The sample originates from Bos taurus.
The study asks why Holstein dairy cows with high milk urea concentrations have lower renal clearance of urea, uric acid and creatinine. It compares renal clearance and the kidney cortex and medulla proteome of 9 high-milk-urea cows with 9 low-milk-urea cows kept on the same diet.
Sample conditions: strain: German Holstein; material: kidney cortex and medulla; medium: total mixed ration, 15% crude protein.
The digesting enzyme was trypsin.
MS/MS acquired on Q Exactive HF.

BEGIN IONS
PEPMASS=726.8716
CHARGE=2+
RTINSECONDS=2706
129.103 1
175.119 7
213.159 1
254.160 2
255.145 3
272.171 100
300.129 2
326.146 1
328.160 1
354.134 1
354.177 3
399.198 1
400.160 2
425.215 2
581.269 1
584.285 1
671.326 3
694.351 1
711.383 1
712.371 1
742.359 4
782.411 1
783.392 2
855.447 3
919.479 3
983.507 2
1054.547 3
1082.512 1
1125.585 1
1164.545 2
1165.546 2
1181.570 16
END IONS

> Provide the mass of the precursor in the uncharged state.
1451.729 Da, obtained as 2 × (m/z − 1.00728).

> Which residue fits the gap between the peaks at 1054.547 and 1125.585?
The separation is 71.038, consistent with alanine (A) at residue mass 71.037.

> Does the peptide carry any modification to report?
Nope.

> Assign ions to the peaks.
129.103 [a(2)], 175.119 [y(1)], 254.160 [y(2)-H2O], 255.145 [y(2)-NH3], 272.171 [y(2)], 300.129 [GGNA internal], 328.160 [b(4)], 399.198 [b(5)], 400.160 [HFD internal], 581.269 [b(7)-NH3], 671.326 [y(5)], 694.351 [b(8)-NH3], 711.383 [b(8)], 742.359 [y(6)], 782.411 [b(9)], 855.447 [y(7)], 919.479 [b(10)], 983.507 [y(8)], 1054.547 [y(9)], 1125.585 [y(10)], 1164.545 [b(12)-NH3], 1165.546 [b(12)-NH3 isotope], 1181.570 [b(12)]

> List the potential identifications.
VGGNAAQLAHFDPR
Confidence: 99%
Alternatives: none